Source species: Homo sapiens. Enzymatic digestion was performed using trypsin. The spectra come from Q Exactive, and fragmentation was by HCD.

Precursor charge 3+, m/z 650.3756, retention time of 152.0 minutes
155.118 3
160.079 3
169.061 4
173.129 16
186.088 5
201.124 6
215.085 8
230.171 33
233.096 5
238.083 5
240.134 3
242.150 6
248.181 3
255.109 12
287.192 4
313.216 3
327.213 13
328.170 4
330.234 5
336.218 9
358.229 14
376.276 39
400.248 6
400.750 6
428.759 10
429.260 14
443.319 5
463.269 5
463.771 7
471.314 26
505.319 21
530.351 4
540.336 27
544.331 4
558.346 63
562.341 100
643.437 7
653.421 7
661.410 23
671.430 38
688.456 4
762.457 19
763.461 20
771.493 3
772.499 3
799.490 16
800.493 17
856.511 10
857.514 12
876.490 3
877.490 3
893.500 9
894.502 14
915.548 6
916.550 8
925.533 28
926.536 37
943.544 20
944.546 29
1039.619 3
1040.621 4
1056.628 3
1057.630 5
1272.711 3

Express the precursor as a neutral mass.
1948.105 Da [(m/z − 1.00728) × 3].

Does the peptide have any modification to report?
Yes. Present: a TMT 6/10/11-plex tag on the N-terminus and a TMT 6/10/11-plex tag on K15.

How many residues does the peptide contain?
Number of residues: 15.

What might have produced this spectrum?
* (tmt)-GALSLQGSIMTVGEK(tmt) | 0.99

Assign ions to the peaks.
| m/z | ion |
|---|---|
| 173.13 | internal-LS-CO |
| 186.09 | internal-QG |
| 201.12 | internal-LS |
| 215.09 | internal-MT-H2O |
| 230.17 | tag ion |
| 233.10 | internal-MT |
| 242.15 | internal-LQ |
| 287.19 | b1 |
| 330.23 | a2 |
| 358.23 | b2 |
| 376.28 | y1 |
| 443.32 | a3 |
| 471.31 | b3 |
| 505.32 | y2 |
| 530.35 | a4 |
| 540.34 | b4-H2O |
| 544.33 | y3-H2O |
| 558.35 | b4 |
| 562.34 | y3 |
| 643.44 | a5 |
| 653.42 | b5-H2O |
| 661.41 | y4 |
| 671.43 | b5 |
| 762.46 | y5 |
| 771.49 | a6 |
| 799.49 | b6 |
| 856.51 | b7 |
| 893.50 | y6 |
| 915.55 | a8 |
| 925.53 | b8-H2O |
| 943.54 | b8 |
| 1056.63 | b9 |

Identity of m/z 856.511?
That's b7 at m/z 856.511, in other words the first 7 residues (GALSLQG), charge 1+.

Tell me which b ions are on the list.
b1, b2, b3, b4, b5, b6, b7, b8 and b9.